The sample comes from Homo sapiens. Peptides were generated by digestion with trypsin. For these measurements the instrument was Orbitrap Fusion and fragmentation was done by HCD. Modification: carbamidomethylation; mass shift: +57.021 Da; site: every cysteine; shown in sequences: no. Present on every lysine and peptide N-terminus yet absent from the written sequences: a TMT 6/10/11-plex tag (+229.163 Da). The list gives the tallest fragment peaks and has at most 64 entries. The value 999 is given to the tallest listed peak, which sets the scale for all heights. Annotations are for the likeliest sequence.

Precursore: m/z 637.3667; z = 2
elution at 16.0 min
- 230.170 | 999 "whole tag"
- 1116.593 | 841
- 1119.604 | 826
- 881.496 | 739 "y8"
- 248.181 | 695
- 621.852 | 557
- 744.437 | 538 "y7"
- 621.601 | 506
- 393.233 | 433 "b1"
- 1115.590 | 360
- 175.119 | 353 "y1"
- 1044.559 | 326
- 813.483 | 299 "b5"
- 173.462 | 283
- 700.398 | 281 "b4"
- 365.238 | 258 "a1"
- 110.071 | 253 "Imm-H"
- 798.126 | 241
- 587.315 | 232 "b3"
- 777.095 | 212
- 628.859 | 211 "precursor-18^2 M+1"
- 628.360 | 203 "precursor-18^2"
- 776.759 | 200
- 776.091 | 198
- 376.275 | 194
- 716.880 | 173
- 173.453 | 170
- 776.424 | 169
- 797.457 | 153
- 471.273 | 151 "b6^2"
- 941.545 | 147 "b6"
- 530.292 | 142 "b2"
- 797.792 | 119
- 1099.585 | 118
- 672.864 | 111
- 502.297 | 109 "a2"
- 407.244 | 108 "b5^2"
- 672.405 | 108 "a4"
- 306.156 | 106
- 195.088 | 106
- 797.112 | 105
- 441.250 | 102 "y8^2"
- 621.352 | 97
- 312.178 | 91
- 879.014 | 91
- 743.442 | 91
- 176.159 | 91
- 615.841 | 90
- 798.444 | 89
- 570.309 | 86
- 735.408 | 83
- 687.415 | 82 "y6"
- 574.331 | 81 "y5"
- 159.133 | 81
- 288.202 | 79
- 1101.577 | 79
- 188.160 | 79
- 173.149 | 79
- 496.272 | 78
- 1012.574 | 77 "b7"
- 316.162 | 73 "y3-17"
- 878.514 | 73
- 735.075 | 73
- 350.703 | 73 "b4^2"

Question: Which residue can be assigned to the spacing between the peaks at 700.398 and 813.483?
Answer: The separation is 113.085, consistent with leucine or isoleucine (L/I) at residue mass 113.084.

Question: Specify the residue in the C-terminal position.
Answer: Arginine, symbol R.

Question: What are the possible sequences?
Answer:
- YHGILQASR (very high, 99%)

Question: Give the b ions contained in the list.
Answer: b1, b2, b3, b4, b5, b6 and b7.

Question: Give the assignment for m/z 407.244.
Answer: At m/z 407.244 the ion is b5^2, which denotes the first 5 residues (YHGIL), charge 2+.

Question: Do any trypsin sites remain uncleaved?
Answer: No missed sites.

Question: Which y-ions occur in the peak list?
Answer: y1, y5, y6, y7 and y8.